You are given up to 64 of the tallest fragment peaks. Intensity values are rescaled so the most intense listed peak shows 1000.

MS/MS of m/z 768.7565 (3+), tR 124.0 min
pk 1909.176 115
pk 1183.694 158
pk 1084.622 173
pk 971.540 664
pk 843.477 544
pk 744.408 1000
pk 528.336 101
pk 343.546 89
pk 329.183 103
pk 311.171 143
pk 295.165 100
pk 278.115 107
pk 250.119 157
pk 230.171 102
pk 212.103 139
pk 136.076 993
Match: [TMT6plex]-LGQSEVQLVQTVIDGVNYL
Match confidence: 90%
Next best: -
Modifications: a TMT 6/10/11-plex tag on the N-terminus | Chemical formula: C100[13C]4H171N24[15N]O33 | Calculated monoisotopic mass: 2303.2576 Da | Precursor error: -4.3 ppm | Cleavages seen: 7 of 18 | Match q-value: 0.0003 | From protein: Creatine kinase U-type, mitochondrial (ckmt1, Q7ZUN7) | Position in protein: 376-394 | Protein's organism: Danio rerio | Precursor neutral mass: 2303.248 Da | Cleavage: one end was not made by the enzyme | Residues the ladder does not order: L1-Q3, S4-E5, Q10-N17, Y18-L19
Matched peaks:
b5 744.408
immonium Y 136.076
b7 971.540
b6 843.477
b8 1084.622
b9 1183.694
int(NY-CO) 250.119
int(VQT-H2O) 311.171
int(NY) 278.115
int(VQT) 329.183
intact tag 230.171
b3 528.336
y2 295.165

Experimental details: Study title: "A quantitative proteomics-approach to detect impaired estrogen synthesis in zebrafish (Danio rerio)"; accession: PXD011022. The origin of the sample is Danio rerio. Zebrafish were exposed for 21 days to the aromatase inhibitor fadrozole at 0, 0.1, 1 and 10 µg/L in a fish short-term reproduction assay to link aromatase inhibition with reproductive effects. Liver and gonad proteomes of each sex were quantified by TMT-6plex, with the dose groups and replicates pooled into one multiplexed run per tissue. Conditions of this sample: material: liver; time: 21 days exposure. The peptides come from proteins digested with trypsin. Recorded on Q Exactive.